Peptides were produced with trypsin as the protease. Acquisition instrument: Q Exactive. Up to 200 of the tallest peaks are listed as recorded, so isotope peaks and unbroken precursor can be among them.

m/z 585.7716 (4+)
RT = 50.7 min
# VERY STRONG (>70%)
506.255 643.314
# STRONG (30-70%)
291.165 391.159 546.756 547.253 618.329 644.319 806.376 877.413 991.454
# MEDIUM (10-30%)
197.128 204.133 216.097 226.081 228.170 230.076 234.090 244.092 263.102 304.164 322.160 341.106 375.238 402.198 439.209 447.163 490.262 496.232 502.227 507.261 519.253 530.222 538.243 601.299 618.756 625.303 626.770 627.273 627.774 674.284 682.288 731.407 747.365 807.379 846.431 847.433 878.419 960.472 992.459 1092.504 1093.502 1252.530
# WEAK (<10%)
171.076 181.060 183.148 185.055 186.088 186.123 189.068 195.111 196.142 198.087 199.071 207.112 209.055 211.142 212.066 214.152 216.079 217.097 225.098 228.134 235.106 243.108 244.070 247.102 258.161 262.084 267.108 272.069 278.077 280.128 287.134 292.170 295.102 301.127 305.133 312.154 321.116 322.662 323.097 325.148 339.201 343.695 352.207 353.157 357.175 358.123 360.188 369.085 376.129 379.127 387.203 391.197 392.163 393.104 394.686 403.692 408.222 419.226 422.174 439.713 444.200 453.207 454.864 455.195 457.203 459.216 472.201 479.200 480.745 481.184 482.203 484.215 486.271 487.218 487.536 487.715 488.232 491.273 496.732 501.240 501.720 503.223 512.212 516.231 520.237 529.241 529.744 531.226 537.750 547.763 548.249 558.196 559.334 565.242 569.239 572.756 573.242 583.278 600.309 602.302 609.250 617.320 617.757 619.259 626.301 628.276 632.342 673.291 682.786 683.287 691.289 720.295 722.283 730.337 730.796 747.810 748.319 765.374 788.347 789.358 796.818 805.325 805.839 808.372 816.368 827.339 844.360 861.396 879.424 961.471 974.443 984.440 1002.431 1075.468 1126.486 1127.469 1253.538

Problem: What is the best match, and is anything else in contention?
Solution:
  VKFDQIDNQC[Carbamidomethyl]TNAYHSQSGK [high, 99%]

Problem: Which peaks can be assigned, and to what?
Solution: 643.314: y6; 506.255: y5; 806.376: y7; 991.454: y9; 546.756: y10++; 877.413: y8; 618.329: b5; 291.165: y3; 391.159: int. FDQ; 547.253: y10++ isotope; 644.319: y6 isotope; 204.133: y2; 626.770: y11++; 1092.504: y10; 228.170: b2; 846.431: b7; 878.419: y8 isotope; 807.379: y7 isotope; 625.303: y6-H2O; 216.097: int. TN; 496.232: y9++; 263.102: int. FD; 601.299: b5-NH3; 507.261: y5 isotope; 682.288: y12-NH3++; 439.209: y8++; 322.160: y6++; 490.262: b4; 375.238: b3; 627.273: y11++ isotope; 244.092: int. DQ; 960.472: b8; 992.459: y9 isotope; 1252.530: y11; 538.243: y10-NH3++; 1093.502: y10 isotope; 731.407: b6; 447.163: int. C[Carbamidomethyl]TNA; 627.774: y11++ 2nd isotope; 402.198: y4-NH3; 847.433: b7 isotope; 230.076: int. DN; 234.090: int. C[Carbamidomethyl]T-CO; 519.253: int. KFDQ; 796.818: y14-NH3++; 207.112: int. AY-CO; 186.123: y2-H2O; 301.127: int. YH; 235.106: int. AY; 419.226: y4; 403.692: y7++; 391.197: int. KFD; 243.108: int. NQ; 287.134: int. TNA; 392.163: int. FDQ isotope; 537.750: y10-H2O++; 682.786: y12-NH3++ isotope; 262.084: int. C[Carbamidomethyl]T; 1253.538: y11 isotope; 626.301: y6-H2O isotope; 225.098: int. HS; 602.302: b5-NH3 isotope; 496.732: y9++ isotope; 198.087: int. TN-H2O; 357.175: int. DQI; 1075.468: y10-NH3; 353.157: int. HSQ; 600.309: b5-H2O; 480.745: b8++; 628.276: y11++ 3rd isotope; 376.129: int. C[Carbamidomethyl]TN; 961.471: b8 isotope; 292.170: y3 isotope; 683.287: y12-NH3++ 2nd isotope; 879.424: y8 2nd isotope; 487.715: y9-NH3++; 394.686: y7-H2O++; 439.713: y8++ isotope; 211.142: b2-NH3; 322.662: y6++ isotope; 472.201: int. DQID; 186.088: int. NA

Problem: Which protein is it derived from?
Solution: Myb/SANT-like DNA-binding domain-containing protein (MEDL_10531, A0A8S3QGY5), residues 233 to 252 (other genes whose proteins hold it: 2).

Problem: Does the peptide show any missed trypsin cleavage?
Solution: It contains 1, located after K2.